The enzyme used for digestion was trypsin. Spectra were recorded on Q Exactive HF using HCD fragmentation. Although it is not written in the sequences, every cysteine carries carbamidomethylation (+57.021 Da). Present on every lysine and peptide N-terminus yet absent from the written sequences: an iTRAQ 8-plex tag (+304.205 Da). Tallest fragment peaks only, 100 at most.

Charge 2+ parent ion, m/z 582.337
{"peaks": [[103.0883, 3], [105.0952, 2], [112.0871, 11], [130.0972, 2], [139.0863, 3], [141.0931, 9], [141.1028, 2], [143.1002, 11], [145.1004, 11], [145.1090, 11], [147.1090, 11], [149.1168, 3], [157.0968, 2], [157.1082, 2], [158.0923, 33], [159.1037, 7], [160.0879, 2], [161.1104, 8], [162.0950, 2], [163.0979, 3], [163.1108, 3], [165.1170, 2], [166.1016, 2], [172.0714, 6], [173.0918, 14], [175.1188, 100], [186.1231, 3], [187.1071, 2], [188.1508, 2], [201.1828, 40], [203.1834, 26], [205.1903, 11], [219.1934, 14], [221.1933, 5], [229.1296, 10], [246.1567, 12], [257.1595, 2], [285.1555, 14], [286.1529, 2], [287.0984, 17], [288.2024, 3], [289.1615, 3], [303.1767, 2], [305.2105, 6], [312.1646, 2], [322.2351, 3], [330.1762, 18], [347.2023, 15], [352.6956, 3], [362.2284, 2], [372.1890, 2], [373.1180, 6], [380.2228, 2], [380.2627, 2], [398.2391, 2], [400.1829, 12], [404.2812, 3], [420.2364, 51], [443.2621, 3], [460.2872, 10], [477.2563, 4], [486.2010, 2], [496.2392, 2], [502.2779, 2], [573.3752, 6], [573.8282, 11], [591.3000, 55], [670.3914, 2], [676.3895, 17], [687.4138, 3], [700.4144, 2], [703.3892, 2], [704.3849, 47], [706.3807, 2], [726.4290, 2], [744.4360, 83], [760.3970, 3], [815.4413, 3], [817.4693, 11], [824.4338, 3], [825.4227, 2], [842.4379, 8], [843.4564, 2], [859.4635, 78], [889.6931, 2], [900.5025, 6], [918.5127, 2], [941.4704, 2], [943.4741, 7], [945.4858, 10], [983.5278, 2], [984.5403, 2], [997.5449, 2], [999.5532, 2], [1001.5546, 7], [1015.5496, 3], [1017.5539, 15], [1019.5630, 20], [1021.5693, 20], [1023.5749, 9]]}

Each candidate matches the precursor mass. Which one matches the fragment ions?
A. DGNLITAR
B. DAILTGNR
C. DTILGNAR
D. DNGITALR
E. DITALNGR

Choose A, DGNLITAR. b and y ions that find a matching peak: 13 for A, 4 for B, 5 for C, 8 for D and 3 for E.

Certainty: 99%
Peak labels:
- 175.1188: y1
- 744.4360: y7
- 591.3000: b3
- 420.2364: b1
- 704.3849: b4
- 158.0923: y1-17
- 330.1762: y3-17
- 676.3895: a4
- 347.2023: y3
- 285.1555: internal GNL
- 173.0918: internal TA
- 246.1567: y2
- 112.0871: R-17 immonium
- 817.4693: b5
- 573.8282: precursor-17^2
- 229.1296: y2-17
- 460.2872: y4
- 900.5025: b6-18
- 305.2105: tag ion
- 172.0714: internal GN
- 573.3752: y5
- 477.2563: b2
- 687.4138: y6
- 443.2621: y4-17
- 918.5127: b6
- 670.3914: y6-17
- 726.4290: y7-18
- 157.1082: y1-18
- 398.2391: internal GNLI